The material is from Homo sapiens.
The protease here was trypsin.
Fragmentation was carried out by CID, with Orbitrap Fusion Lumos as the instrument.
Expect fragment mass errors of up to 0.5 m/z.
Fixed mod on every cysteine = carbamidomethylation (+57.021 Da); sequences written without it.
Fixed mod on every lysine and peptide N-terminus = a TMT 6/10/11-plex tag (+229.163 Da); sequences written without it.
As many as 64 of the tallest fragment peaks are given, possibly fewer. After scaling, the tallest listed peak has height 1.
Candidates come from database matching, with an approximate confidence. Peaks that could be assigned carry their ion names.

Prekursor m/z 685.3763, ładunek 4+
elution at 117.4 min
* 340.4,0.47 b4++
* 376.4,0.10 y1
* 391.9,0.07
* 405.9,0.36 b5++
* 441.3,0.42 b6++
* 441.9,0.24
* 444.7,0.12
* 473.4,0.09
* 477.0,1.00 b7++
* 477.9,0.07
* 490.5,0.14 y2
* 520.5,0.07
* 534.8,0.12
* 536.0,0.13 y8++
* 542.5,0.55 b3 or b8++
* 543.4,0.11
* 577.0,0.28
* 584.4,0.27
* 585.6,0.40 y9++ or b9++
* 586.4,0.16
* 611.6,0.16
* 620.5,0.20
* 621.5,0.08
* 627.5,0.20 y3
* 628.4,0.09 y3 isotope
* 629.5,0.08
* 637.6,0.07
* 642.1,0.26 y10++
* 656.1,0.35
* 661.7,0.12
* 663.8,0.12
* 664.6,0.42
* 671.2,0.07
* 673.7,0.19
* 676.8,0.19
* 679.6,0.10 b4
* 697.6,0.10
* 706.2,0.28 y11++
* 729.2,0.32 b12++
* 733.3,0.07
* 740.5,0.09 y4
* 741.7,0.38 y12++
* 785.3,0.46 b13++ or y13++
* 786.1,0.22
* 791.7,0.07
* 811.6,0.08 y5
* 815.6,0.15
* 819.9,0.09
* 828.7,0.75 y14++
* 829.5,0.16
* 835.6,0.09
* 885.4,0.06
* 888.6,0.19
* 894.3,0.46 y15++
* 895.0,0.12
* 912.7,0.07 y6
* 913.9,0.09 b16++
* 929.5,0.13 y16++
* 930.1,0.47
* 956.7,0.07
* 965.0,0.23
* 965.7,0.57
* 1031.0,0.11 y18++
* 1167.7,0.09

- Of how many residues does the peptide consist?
  22 residues.

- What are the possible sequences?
  ALQHMAAMSSAQIVSATAIHNK, firm, 99%

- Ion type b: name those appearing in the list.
  b4, b5, b6, b7, b12 and b16.

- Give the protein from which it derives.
  Transcriptional enhancer factor TEF-1 (TEAD1, P28347), residues 118 to 139.

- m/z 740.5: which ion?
  The ion at m/z 740.5 is y4, corresponding to the last 4 residues (IHNK), charge 1+.